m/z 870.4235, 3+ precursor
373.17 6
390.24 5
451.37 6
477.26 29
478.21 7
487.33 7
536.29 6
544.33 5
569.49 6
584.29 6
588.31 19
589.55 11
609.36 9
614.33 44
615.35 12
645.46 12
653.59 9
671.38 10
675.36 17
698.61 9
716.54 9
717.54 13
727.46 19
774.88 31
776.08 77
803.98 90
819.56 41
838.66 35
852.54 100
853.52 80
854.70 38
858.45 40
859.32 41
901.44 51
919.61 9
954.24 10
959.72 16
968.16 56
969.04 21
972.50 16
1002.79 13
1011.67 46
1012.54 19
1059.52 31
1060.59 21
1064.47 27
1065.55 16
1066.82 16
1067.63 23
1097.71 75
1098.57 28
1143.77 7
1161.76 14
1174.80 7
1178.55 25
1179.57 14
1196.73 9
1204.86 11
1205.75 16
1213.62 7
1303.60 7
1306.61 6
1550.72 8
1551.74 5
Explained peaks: 803.98 -> y22+++, 776.08 -> y13++, 1097.71 -> y20++, 968.16 -> y17++, 901.44 -> y8, 1011.67 -> y18++, 614.33 -> y5, 819.56 -> y14++, 1059.52 -> b11, 774.88 -> y21+++, 477.26 -> y4, 1064.47 -> y9, 1178.55 -> y10, 1060.59 -> b11 13C, 588.31 -> b6, 727.46 -> y6 or y12++, 675.36 -> b7, 1065.55 -> y9 13C, 1066.82 -> b20++, 972.50 -> b10, 1161.76 -> y21++, 1179.57 -> y10 13C, 615.35 -> y5 13C, 716.54 -> b14++, 919.61 -> y16++, 1550.72 -> y13, 1174.80 -> b22++, 1303.60 -> b13, 478.21 -> y4 13C, 1306.61 -> y11, 451.37 -> y8++, 373.17 -> y3-NH3, 1551.74 -> y13 13C, 390.24 -> y3
Assignment: SLSKGDSPVTSPFQNYSSIHSQSR
Estimated confidence: 0.99
Molecular formula: C111H173N33O40 | Calculated monoisotopic mass: 2608.2518 Da | Precursor error: -1.2 ppm | Intensity explained: 58% | Cleavages seen: 16 of 23 | From protein: Anaphase-promoting complex subunit 1 (ANAPC1, Q9H1A4) | Order taken from the database: S1-L2, G5-D6, V9-T10, P12-F13, S17-I19, S23-R24

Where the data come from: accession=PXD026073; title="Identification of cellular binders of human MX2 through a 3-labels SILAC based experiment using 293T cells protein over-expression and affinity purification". Sample source (organism): Homo sapiens. SILAC-labelled 293T cells transfected with tagged constructs; streptavidin affinity purification; pooled samples on SDS-PAGE, in-gel trypsin digestion; nanoLC C18 reversed phase, Orbitrap Velos Pro, data-dependent Top20 CID. The proteins underwent trypsin digestion. Instrument | LTQ Orbitrap Velos. Fragments were measured at unit resolution, so match them within 0.5 m/z.